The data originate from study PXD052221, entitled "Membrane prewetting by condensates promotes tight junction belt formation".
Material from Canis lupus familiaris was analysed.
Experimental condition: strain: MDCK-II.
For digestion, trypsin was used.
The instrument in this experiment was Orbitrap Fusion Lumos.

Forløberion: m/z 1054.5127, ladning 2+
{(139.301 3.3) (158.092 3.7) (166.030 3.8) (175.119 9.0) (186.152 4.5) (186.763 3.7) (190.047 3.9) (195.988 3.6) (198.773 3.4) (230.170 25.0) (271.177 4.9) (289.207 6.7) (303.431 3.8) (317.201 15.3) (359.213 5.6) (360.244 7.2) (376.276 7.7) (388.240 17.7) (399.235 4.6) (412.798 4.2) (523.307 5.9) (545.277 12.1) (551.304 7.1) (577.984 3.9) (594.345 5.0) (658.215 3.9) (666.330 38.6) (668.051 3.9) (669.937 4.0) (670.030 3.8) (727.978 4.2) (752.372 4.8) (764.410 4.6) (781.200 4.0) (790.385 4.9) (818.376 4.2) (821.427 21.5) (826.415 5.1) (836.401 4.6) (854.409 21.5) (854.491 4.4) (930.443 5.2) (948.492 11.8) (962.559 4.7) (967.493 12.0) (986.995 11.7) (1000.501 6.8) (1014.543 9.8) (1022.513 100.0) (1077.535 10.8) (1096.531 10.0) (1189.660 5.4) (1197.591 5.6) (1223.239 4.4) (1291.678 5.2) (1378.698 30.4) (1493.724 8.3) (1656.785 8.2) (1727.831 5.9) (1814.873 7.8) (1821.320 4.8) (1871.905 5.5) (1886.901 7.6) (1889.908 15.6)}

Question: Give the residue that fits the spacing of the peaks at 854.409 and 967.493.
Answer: The spacing comes out at 113.084. That corresponds to leucine or isoleucine (L/I), residue mass 113.084.

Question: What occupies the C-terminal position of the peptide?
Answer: R = arginine.

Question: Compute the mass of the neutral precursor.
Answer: 2107.011 Da, obtained as 2 × (m/z − 1.00728).

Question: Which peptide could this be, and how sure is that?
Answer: (tmt)-SAYDSTIETM(ox)NYAQIR
Confidence: 99%

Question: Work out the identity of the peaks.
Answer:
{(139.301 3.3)[unknown] (158.092 3.7)[y1-NH3] (166.030 3.8)[unknown] (175.119 9.0)[y1] (186.152 4.5)[unknown] (186.763 3.7)[unknown] (190.047 3.9)[unknown] (195.988 3.6)[unknown] (198.773 3.4)[unknown] (230.170 25.0)[cleaved tag] (271.177 4.9)[y2-NH3] (289.207 6.7)[a1] (303.431 3.8)[unknown] (317.201 15.3)[b1] (359.213 5.6)[unknown] (360.244 7.2)[a2] (376.276 7.7)[unknown] (388.240 17.7)[b2] (399.235 4.6)[y3-NH3] (412.798 4.2)[unknown] (523.307 5.9)[a3] (545.277 12.1)[unknown] (551.304 7.1)[b3] (577.984 3.9)[unknown] (594.345 5.0)[unknown] (658.215 3.9)[unknown] (666.330 38.6)[b4] (668.051 3.9)[unknown] (669.937 4.0)[unknown] (670.030 3.8)[unknown] (727.978 4.2)[unknown] (752.372 4.8)[unknown] (764.410 4.6)[y6] (781.200 4.0)[unknown] (790.385 4.9)[unknown] (818.376 4.2)[unknown] (821.427 21.5)[unknown] (826.415 5.1)[a6] (836.401 4.6)[b6-H2O] (854.409 21.5)[b6] (854.491 4.4)[unknown] (930.443 5.2)[unknown] (948.492 11.8)[y8-CH4SO] (962.559 4.7)[unknown] (967.493 12.0)[b7] (986.995 11.7)[unknown] (1000.501 6.8)[unknown] (1014.543 9.8)[unknown] (1022.513 100.0)[precursor-CH4SO++] (1077.535 10.8)[y9-CH4SO] (1096.531 10.0)[b8] (1189.660 5.4)[unknown] (1197.591 5.6)[b9] (1223.239 4.4)[unknown] (1291.678 5.2)[unknown] (1378.698 30.4)[y12-CH4SO] (1493.724 8.3)[y13-CH4SO] (1656.785 8.2)[y14-CH4SO] (1727.831 5.9)[y15-CH4SO] (1814.873 7.8)[unknown] (1821.320 4.8)[unknown] (1871.905 5.5)[unknown] (1886.901 7.6)[unknown] (1889.908 15.6)[unknown]}

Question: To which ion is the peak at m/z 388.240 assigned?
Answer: m/z 388.240 is identified as b2, representing the first 2 residues (SA), charge 1+.

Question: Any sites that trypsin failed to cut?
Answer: No.

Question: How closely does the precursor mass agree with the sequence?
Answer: The expected m/z is 1054.5120, making the error +0.7 ppm.